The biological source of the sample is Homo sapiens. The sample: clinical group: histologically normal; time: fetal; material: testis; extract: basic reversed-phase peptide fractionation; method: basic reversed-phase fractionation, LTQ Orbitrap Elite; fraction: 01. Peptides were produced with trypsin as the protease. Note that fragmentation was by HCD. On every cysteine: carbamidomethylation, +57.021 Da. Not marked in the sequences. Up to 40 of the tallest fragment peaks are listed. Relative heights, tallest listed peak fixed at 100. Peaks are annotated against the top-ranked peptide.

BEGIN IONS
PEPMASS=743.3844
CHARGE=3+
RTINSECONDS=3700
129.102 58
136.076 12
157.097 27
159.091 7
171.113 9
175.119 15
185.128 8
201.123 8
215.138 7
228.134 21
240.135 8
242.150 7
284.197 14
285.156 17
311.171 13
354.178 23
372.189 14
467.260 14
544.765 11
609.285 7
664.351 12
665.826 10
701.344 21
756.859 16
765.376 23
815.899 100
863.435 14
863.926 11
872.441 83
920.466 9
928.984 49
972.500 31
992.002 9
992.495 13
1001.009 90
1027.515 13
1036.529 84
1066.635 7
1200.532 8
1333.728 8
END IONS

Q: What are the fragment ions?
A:
175.119  y1
664.351  y5
544.765  y9(2+)
609.285  y10(2+)
665.826  y11(2+)
701.344  y12(2+)
765.376  y13(2+)
815.899  y14(2+)
872.441  y15(2+)
928.984  y16(2+)
972.500  y17(2+)
1001.009  y18(2+)
1036.529  y19(2+)
157.097  b1
228.134  b2
285.156  b3
372.189  b4
1027.515  b19(2+)
1200.532  y10-17
756.859  y13-17(2+)
863.435  y15-18(2+)
863.926  y15-17(2+)
920.466  y16-17(2+)
992.002  y18-18(2+)
992.495  y18-17(2+)
354.178  b4-18
467.260  b5-18
129.102  a1
185.128  int. AL
201.123  int. SL
215.138  int. LT

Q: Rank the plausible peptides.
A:
1. [Carbamyl]-LAGSLLTQALESHAEGFRER | very strong

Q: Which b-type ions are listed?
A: b1, b2, b3, b4 and b19.

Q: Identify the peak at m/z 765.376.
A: m/z 765.376 is y13(2+): the last 13 residues (QALESHAEGFRER), charge 2+.

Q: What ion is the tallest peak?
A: The peak at m/z 815.899 is assigned to y14(2+), which represents the last 14 residues (TQALESHAEGFRER), charge 2+.

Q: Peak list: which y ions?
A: y1, y5, y9, y10, y11, y12, y13, y14, y15, y16, y17, y18 and y19.